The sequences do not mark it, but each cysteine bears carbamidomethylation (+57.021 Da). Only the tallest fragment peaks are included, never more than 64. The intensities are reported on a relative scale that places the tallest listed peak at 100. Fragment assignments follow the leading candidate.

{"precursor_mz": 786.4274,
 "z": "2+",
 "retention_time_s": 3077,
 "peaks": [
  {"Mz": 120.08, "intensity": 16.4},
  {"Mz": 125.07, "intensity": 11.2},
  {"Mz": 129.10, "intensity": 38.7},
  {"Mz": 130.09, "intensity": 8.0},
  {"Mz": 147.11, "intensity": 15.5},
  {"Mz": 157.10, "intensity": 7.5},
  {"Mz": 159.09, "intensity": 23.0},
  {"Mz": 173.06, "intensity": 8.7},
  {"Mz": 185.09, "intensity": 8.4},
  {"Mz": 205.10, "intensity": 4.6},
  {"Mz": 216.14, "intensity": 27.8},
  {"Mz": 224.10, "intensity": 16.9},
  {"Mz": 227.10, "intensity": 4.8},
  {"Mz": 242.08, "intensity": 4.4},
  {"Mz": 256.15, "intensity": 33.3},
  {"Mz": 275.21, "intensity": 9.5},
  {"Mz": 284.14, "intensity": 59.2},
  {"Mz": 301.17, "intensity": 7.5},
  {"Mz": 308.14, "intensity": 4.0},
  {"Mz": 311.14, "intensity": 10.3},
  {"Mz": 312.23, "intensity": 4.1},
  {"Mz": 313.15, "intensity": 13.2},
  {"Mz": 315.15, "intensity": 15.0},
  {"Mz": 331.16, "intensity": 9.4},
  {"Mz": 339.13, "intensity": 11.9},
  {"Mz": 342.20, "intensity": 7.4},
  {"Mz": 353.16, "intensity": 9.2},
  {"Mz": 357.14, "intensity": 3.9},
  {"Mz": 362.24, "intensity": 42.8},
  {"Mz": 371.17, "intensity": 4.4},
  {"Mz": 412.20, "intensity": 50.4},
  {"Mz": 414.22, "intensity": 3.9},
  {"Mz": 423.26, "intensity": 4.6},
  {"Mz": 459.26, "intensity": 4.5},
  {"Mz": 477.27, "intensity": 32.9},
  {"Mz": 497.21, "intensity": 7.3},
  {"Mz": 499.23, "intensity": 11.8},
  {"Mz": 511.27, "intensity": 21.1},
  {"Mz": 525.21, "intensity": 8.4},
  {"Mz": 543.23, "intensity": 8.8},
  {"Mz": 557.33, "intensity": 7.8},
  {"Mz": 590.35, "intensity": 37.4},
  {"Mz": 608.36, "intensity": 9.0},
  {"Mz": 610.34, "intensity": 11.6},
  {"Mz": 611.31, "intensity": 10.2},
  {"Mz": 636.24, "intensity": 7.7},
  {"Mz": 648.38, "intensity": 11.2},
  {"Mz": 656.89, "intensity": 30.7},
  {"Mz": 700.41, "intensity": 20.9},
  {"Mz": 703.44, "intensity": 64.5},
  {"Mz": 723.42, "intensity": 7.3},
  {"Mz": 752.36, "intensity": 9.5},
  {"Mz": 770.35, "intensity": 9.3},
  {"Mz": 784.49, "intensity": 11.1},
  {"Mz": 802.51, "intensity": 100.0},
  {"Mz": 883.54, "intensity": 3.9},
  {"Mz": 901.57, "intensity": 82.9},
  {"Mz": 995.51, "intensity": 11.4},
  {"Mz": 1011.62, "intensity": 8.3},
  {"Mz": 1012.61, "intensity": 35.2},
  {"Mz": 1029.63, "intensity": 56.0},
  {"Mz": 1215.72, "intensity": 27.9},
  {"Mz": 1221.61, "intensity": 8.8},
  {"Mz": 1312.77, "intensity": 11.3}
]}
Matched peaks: 129.10: y1-H2O+; 130.09: y1-NH3+; 147.11: y1+; 157.10: int(SP-CO); 159.09: imm W; 173.06: b2+; 185.09: int(SP); 216.14: int(SK); 242.08: b3-H2O+; 256.15: int(PW-CO); 275.21: y2+; 284.14: int(PW); 312.23: int(VVL); 313.15: int(DSK-H2O); 315.15: int(WQ); 331.16: int(DSK); 339.13: b4-H2O+; 342.20: int(LLD); 353.16: int(SPW-H2O); 357.14: b4+; 362.24: y3+; 371.17: int(SPW); 412.20: int(PWQ); 414.22: int(WQV); 459.26: y4-H2O+; 477.27: y4+; 499.23: int(SPWQ); 511.27: int(PWQV); 525.21: b5-H2O+; 543.23: b5+; 590.35: y5+; 608.36: y10++; 610.34: int(PWQVV); 648.38: y11-NH3++; 656.89: y11++; 700.41: y12++; 703.44: y6+; 723.42: int(PWQVVL); 770.35: b7+; 784.49: y7-H2O+; 802.51: y7+; 901.57: y8+; 1011.62: y9-H2O+; 1012.61: y9-NH3+; 1029.63: y9+; 1215.72: y10+; 1312.77: y11+
Potential peptides:
1. GDSPWQVVLLDSKK [99%]
Molecular formula: C71H114N18O22; Calculated mass: 1570.8355 Da; Mass error: +3.0 ppm; Matched intensity: 88%; Bonds covered: 12 of 13; Source protein: Vitamin K-dependent protein C (PROC, P04070); Neutral mass: 1570.840 Da; Residues the ladder does not order: G1-D2

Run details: Sample organism: Homo sapiens. Protein cleavage by trypsin. Ions fragmented via HCD.